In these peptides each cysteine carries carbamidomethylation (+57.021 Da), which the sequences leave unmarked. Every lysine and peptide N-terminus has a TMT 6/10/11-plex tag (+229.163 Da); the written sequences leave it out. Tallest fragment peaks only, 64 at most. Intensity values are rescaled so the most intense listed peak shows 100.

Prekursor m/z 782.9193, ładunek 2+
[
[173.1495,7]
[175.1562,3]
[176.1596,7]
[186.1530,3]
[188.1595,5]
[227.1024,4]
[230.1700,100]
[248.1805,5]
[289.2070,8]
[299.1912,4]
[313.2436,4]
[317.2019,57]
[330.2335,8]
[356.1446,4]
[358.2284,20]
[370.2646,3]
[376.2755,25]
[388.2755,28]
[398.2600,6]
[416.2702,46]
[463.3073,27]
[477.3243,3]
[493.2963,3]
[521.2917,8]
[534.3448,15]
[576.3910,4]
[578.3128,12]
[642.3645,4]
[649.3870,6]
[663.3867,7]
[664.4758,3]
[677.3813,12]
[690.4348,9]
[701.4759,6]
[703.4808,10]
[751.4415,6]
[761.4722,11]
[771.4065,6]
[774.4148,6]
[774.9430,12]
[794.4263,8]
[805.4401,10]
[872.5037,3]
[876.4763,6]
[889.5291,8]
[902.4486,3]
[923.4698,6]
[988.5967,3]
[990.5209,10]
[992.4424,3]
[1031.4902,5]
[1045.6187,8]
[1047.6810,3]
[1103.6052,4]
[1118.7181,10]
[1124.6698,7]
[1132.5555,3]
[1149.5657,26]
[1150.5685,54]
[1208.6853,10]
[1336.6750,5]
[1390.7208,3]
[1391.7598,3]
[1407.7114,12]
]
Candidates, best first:
1) SVPEEMEASK	very strong
PTMs: only the fixed ones | Elemental formula: C61[13C]8H115N13[15N]2O23S | Monoisotopic mass: 1563.8220 Da | Precursor mass error: +1.3 ppm | Bond coverage: 8 of 9 | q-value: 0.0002 | Neutral mass: 1563.824 Da | Order not shown by the fragments: P3-E4
Identified fragments: {"y1": 376.28, "y2": 463.31, "y3": 534.34, "y4": 663.39, "y5": 794.43, "y6": 923.47, "y8": 1149.57, "b1": 317.20, "b2": 416.27, "b4": 642.36, "b5": 771.41, "b6": 902.45, "b7": 1031.49, "b2-H2O": 398.26, "a1": 289.21, "a2": 388.28, "internal PEE": 356.14, "intact tag": 230.17}

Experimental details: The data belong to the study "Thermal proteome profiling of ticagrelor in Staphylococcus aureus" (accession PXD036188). The sample was prepared from Staphylococcus aureus. Conditions of this sample: tmt mix: ticagrelor doses and temperatures (2D thermal proteome profiling). Proteins were cut into peptides with trypsin. The experiment used Q Exactive as its mass spectrometer.